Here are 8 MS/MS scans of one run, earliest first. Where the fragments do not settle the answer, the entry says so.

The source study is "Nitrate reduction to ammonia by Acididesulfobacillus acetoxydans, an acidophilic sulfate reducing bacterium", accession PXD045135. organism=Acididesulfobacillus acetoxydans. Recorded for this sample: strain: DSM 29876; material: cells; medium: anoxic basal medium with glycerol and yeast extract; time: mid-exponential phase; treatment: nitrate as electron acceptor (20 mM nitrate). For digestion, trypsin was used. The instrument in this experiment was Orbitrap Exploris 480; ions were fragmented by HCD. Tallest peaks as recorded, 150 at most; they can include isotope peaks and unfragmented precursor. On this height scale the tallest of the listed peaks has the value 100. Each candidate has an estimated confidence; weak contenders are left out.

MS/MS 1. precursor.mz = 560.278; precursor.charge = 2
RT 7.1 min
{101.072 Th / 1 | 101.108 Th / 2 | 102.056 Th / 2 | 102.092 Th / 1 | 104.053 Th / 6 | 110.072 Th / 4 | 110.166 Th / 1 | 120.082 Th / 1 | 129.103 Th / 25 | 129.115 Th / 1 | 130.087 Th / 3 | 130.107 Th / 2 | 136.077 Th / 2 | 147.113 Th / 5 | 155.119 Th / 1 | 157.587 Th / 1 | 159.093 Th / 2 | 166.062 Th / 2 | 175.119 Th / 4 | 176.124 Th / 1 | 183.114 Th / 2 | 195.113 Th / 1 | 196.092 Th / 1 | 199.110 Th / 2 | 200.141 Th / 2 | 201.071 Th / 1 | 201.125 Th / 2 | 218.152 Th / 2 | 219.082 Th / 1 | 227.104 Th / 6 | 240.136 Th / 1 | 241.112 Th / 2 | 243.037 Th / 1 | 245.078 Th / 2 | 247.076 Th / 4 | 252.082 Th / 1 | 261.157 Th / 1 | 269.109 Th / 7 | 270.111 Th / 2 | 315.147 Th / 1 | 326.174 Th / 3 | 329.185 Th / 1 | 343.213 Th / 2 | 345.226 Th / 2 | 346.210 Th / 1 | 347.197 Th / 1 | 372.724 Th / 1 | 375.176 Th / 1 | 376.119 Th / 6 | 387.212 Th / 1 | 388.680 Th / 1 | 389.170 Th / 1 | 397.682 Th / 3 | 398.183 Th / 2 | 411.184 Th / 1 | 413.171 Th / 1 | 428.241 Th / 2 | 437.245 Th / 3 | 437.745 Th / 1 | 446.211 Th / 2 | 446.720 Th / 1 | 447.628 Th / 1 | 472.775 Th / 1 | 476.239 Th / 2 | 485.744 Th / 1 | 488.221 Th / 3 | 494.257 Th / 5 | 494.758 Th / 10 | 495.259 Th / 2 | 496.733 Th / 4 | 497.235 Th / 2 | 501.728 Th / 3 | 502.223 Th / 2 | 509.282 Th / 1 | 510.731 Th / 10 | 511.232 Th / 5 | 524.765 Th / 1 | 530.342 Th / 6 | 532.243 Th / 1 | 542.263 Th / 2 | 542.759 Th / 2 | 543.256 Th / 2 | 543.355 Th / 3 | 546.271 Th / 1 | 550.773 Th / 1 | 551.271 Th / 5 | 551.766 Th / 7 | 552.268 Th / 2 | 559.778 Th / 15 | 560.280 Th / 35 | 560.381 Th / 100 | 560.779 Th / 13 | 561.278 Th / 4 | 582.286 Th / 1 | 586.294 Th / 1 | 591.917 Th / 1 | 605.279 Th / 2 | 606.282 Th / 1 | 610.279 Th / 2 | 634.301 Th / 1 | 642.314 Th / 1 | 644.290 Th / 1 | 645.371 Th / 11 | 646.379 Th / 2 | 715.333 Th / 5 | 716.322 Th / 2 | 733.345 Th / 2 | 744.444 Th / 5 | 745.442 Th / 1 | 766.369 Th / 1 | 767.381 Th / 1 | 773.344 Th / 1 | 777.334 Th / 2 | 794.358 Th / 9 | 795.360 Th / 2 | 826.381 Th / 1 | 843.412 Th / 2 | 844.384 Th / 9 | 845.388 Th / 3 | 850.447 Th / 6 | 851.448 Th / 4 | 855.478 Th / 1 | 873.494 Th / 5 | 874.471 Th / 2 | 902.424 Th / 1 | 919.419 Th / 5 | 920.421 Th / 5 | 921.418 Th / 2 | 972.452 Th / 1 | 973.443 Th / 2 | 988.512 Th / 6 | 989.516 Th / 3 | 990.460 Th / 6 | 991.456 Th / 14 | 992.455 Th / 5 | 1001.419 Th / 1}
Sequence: MDEVDGKVAR, probability 0.95
Monoisotopic mass: 1118.5390 Da; Intensity explained: 28%; Order taken from the database: G6-K7, V8-A9
Annotation:
560.280,precursor(2+)
560.779,precursor(2+) M+1
645.371,y6
494.758,y9(2+)
551.766,precursor-NH3(2+)
104.053,immonium M
988.512,y9
530.342,y5
376.119,b3
551.271,precursor-H2O(2+)
744.444,y7
175.119,y1
561.278,precursor(2+) M+2
247.076,b2
437.245,y8(2+)
989.516,y9 M+1
552.268,precursor-NH3(2+) M+1
495.259,y9(2+) M+1
102.056,immonium E
101.108,immonium K
428.241,y8-H2O(2+)
345.226,y3
646.379,y6 M+1
372.724,y7(2+)
219.082,a2
745.442,y7 M+1
437.745,y8(2+) M+1
129.115,immonium R
176.124,y1 M+1
855.478,y8-H2O
Further peaks fit a co-eluting peptide: KFEEENPRA, charge 2, m/z 560.28; its peaks: y3 343.213, y5 586.294, y7 844.384, y8 991.456

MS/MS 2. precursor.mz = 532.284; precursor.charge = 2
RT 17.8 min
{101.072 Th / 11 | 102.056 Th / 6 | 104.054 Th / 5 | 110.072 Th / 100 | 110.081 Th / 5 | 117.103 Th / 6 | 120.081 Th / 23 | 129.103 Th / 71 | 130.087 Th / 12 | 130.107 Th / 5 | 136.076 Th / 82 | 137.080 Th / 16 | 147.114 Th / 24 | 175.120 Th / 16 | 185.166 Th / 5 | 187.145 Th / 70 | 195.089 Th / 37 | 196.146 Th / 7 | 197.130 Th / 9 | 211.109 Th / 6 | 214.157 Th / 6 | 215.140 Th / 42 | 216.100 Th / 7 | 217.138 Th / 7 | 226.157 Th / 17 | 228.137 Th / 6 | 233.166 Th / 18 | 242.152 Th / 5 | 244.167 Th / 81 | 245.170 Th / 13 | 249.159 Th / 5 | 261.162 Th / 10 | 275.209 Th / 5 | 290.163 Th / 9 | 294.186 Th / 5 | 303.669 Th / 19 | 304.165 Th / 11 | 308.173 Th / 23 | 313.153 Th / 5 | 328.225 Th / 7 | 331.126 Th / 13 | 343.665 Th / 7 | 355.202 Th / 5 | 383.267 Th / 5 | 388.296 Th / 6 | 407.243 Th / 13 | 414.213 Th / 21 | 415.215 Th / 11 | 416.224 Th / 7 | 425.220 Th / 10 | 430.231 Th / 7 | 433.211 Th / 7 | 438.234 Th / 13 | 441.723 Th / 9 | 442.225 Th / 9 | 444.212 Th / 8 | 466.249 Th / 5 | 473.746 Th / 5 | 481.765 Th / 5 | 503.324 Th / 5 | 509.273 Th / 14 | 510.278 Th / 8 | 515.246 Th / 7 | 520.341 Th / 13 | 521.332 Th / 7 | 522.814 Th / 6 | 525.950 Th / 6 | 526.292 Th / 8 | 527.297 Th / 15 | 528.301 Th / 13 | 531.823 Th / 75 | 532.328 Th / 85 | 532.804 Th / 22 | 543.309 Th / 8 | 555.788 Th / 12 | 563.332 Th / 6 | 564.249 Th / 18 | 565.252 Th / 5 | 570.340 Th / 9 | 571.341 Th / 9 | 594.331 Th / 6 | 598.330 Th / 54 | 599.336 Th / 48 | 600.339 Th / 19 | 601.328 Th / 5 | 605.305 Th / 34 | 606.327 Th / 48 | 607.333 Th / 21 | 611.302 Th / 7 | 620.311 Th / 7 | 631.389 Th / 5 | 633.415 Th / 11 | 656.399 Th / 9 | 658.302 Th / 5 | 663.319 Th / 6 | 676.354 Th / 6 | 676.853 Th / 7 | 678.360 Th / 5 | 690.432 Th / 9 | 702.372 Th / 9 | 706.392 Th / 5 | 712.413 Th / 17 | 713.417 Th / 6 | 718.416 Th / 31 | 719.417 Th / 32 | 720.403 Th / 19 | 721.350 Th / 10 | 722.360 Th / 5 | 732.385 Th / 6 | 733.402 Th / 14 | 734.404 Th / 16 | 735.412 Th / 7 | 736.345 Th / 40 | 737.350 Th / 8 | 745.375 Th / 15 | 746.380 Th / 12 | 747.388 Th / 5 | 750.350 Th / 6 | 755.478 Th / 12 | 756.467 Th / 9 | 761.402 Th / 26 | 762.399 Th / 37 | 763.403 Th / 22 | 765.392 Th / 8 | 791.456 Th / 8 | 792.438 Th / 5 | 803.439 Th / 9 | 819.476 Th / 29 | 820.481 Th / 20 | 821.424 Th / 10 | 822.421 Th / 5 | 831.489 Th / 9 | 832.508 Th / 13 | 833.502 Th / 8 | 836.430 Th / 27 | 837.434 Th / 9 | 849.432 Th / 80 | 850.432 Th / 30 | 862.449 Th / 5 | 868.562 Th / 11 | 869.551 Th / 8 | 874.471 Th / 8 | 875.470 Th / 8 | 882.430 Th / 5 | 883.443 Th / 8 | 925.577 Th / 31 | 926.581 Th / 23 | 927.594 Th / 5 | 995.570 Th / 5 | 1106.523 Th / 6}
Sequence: VQASDGFAIR, probability 0.75
Annotation:
836.430,y8
120.081,immonium F
175.120,y1
101.072,immonium Q
837.434,y8 M+1
765.392,y7
211.109,b2-NH3
563.332,y5
228.137,b2
678.360,y6
473.746,y9-H2O(2+)
Further peaks fit a co-eluting peptide: HGIVLLGEPK, charge 2, m/z 531.82; its peaks: y1 147.114, b2 195.089, y2 244.167, b3 308.173, b4 407.243, y4 430.231, b6 633.415, y6 656.399, b7 690.432, b8 819.476, y9 925.577

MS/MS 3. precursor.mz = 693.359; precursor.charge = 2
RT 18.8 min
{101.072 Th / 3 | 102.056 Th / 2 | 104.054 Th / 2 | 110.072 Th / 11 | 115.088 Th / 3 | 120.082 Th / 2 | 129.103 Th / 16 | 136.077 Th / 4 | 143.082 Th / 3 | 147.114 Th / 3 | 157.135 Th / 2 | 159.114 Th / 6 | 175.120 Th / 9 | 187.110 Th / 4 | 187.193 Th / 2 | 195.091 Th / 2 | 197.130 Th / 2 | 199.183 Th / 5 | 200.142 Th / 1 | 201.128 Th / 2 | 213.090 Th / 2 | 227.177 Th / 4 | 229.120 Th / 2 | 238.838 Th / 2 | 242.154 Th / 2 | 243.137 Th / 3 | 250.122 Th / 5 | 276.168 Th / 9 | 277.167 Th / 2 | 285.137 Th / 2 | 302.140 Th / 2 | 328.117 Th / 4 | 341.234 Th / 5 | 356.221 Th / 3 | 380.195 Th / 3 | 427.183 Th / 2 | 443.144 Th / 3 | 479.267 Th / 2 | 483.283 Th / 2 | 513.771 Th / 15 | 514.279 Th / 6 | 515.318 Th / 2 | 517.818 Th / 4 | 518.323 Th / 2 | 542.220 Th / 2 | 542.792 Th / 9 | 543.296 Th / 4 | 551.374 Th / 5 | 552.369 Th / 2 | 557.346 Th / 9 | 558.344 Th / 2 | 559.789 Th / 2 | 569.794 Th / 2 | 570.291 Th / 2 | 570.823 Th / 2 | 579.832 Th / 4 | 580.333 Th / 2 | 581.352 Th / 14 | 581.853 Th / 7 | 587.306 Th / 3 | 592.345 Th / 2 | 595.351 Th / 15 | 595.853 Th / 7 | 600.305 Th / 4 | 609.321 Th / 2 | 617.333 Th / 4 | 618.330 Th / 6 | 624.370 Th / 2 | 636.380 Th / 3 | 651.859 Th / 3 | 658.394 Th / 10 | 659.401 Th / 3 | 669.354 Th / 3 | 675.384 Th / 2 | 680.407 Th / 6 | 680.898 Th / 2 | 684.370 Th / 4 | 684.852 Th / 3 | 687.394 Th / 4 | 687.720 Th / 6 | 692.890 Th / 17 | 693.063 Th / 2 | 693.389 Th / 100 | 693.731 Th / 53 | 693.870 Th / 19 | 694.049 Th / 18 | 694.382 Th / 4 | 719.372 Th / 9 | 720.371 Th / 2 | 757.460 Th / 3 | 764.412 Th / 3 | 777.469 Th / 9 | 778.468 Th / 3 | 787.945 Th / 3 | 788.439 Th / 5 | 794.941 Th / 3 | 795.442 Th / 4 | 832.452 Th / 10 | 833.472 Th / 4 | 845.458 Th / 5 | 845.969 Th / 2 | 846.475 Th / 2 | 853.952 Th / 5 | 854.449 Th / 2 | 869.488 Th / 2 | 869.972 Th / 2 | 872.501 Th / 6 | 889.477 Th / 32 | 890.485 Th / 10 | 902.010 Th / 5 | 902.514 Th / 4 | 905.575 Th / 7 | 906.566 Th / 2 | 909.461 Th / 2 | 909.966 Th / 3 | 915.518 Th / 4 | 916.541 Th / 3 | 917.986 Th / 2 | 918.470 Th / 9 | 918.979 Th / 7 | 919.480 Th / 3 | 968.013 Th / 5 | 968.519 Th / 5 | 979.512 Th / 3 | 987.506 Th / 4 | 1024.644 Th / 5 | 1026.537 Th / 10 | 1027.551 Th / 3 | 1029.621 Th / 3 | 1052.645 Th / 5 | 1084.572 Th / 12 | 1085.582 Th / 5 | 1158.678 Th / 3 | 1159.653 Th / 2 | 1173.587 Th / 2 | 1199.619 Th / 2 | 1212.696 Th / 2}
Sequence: not identified

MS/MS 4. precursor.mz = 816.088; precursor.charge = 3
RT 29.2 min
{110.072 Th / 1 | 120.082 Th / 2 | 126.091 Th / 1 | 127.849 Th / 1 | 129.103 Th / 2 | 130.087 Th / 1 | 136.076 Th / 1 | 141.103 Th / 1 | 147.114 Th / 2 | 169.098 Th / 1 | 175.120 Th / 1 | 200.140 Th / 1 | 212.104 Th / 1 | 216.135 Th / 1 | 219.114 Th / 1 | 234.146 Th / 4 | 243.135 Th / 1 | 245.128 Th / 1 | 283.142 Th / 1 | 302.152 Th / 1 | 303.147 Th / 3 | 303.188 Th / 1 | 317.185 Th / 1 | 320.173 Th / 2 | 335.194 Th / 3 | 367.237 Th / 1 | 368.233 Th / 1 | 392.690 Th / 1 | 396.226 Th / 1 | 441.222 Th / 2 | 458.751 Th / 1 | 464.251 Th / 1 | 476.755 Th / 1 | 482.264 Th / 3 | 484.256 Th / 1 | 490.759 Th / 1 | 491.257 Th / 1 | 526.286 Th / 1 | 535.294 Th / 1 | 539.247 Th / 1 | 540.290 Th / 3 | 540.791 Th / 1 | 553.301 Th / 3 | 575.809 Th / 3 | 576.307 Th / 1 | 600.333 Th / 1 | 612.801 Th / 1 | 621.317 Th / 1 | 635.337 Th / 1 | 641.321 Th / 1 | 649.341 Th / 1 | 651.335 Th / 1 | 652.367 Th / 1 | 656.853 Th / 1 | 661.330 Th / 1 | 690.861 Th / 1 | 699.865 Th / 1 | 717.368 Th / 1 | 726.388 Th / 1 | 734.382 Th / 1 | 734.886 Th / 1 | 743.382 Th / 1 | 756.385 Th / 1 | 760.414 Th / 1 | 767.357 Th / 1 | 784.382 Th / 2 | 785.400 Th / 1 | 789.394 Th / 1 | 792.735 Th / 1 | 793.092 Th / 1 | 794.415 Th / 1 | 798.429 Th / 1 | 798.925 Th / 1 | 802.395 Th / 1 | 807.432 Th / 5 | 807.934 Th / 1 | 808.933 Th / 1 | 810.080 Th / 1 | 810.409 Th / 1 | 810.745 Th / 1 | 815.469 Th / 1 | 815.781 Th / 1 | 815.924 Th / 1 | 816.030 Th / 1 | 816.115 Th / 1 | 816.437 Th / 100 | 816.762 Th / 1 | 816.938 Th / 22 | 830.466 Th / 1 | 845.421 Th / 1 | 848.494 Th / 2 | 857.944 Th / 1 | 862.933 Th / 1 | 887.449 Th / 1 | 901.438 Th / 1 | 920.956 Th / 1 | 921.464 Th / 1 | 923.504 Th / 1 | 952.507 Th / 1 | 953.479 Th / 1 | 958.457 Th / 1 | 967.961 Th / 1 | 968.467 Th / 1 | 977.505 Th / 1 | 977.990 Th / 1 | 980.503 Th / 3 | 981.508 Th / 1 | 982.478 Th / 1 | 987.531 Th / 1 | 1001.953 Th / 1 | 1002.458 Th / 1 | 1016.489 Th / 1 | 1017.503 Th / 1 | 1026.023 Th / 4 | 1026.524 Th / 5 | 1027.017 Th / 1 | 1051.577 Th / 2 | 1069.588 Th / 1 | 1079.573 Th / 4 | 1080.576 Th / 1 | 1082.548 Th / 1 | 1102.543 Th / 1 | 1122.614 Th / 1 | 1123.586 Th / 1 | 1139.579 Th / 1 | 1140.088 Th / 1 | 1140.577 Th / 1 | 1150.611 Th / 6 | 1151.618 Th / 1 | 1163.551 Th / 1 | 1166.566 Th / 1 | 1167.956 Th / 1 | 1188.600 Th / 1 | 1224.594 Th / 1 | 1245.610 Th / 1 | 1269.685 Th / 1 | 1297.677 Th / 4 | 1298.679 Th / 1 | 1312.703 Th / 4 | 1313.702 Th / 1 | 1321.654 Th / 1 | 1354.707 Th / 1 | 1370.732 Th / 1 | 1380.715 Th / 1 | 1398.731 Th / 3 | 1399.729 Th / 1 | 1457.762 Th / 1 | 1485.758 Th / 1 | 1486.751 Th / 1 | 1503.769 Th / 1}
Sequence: APNIPIPDRVEYVHDVSSFYK, probability 0.90
Monoisotopic mass: 2445.2329 Da; Intensity explained: 10%; Order taken from the database: A1-P2, P7-V13, D15-Y20
Annotation:
1026.524,y17(2+) M+1
1026.023,y17(2+)
129.103,y1-H2O
120.082,immonium F
147.114,y1
1027.017,y17(2+) M+2
368.233,a4
283.142,b3
136.076,immonium Y
130.087,y1-NH3
920.956,y15(2+)
396.226,b4
921.464,y15(2+) M+1
810.409,precursor-H2O(3+) M+1
1140.088,y19(2+) M+1
810.080,precursor-H2O(3+)
1082.548,y18(2+)
1139.579,y19(2+)
1017.503,y17-NH3(2+)
982.478,y8
141.103,a2
810.745,precursor-H2O(3+) M+2
169.098,b2
977.505,y16(2+)
845.421,y7
110.072,immonium H
Further peaks fit a co-eluting peptide: YRPFGYPVVAFTSK, charge 2, m/z 816.44; its peaks: y2 234.146, b2 320.173, y3 335.194, y4 482.264, y5 553.301, b5 621.317, y6 652.367, b6 784.382, y8 848.494, b8 980.503, b9 1079.573, b10 1150.611, b11 1297.677, y12 1312.703, b12 1398.731, b13 1485.758

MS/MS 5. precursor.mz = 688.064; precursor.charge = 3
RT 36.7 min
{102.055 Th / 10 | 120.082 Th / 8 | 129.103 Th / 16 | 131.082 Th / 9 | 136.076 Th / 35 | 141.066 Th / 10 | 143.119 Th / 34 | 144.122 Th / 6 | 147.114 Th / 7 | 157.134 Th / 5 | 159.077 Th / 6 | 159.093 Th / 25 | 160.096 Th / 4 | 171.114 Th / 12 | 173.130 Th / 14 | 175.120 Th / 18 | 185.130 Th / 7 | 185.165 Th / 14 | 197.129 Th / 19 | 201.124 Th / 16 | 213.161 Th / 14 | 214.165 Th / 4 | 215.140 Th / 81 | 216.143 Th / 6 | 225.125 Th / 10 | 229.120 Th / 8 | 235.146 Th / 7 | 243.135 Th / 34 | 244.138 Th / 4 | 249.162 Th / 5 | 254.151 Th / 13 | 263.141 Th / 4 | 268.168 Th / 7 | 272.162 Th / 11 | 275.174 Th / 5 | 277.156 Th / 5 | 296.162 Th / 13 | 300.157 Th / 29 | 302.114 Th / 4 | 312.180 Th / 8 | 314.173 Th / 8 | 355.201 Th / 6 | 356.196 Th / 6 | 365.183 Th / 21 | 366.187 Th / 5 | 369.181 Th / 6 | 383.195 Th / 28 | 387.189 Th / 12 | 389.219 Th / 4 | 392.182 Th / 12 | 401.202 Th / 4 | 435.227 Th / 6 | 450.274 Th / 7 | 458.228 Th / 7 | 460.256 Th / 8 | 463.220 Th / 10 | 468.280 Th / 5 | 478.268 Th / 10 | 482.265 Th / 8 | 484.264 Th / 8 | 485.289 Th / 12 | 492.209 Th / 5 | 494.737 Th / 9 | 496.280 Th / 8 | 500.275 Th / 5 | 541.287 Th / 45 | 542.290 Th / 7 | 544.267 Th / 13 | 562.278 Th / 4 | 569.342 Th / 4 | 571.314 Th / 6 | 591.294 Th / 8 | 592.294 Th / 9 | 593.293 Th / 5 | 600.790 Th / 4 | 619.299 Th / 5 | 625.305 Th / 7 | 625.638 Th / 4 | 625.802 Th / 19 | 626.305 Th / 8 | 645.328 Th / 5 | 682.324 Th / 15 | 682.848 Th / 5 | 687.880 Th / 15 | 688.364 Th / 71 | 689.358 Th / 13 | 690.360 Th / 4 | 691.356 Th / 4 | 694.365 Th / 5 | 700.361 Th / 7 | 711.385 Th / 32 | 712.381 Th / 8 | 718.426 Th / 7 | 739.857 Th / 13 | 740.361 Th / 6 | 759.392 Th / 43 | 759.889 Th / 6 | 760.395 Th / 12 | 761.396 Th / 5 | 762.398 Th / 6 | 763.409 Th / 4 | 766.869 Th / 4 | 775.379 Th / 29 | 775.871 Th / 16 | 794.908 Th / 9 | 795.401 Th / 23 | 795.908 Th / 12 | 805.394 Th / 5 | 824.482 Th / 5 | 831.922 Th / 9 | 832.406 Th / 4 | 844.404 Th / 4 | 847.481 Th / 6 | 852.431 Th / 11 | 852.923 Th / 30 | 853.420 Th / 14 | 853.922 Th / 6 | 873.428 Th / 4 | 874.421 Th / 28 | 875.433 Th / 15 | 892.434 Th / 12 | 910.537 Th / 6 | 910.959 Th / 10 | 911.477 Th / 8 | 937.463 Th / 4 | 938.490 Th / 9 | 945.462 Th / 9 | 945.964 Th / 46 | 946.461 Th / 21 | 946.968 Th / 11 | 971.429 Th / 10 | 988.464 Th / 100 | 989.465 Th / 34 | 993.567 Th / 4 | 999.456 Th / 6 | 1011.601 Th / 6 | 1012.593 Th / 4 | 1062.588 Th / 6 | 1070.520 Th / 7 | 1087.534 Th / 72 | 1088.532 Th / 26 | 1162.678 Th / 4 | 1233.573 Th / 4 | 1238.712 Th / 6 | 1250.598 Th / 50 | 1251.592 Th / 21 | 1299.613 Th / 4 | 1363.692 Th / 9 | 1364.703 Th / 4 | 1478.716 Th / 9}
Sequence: RIAEVILDTLNLPEPGGVR, probability 0.45
Annotation:
711.385,y7
175.120,y1
485.289,y5
102.055,immonium E
938.490,y9
910.537,b8
1238.712,b11
1011.601,b9
356.196,y7(2+)
694.365,y7-NH3
824.482,y8
993.567,b9-H2O
569.342,b5
Further peaks fit a co-eluting peptide: ELASLADLYVNDAFGTAHR, charge 3, m/z 688.35; its peaks: b2 243.135, y2 312.180, b3 314.173, y4 484.264, y5 541.287, y7 759.392, y8 874.421, y9 988.464, y10 1087.534, y11 1250.598, y12 1363.692, y13 1478.716

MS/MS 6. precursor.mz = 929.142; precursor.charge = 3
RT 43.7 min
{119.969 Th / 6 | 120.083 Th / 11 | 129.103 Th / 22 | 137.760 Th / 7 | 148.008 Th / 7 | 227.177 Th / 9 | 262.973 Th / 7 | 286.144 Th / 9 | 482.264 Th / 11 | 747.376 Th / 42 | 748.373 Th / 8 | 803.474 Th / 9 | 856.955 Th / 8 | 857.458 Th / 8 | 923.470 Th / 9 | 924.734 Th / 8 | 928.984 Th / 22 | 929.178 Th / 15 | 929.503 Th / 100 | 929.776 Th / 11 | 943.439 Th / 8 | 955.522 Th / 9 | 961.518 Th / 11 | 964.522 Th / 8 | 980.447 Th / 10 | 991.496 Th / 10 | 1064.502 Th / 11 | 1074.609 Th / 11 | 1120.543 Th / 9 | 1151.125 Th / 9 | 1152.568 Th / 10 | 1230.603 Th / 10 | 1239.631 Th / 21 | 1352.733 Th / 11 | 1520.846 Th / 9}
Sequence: none found

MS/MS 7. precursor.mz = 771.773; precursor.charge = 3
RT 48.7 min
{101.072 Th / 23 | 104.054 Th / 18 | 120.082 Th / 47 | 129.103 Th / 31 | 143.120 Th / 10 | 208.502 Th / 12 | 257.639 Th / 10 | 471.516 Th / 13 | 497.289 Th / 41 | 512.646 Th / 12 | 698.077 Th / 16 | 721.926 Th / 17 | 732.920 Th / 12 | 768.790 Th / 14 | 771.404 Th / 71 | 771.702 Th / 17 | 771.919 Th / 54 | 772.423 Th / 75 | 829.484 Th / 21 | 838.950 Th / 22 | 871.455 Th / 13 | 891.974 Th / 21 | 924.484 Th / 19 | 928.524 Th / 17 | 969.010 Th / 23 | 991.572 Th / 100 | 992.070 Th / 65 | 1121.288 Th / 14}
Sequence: no confident match

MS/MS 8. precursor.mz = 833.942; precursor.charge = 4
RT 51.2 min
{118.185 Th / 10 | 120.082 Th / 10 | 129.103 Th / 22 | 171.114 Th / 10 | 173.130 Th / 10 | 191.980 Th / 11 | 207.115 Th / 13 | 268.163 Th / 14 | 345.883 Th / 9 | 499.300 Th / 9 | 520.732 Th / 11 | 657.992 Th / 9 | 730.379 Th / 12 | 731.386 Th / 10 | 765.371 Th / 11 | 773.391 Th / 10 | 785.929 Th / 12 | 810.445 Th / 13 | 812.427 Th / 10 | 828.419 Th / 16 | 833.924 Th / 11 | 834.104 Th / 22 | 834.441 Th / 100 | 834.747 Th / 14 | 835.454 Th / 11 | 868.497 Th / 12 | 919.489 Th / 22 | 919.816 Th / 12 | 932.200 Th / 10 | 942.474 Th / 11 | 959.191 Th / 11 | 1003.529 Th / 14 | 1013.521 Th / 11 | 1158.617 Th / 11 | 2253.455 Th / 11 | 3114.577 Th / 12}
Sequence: no reliable match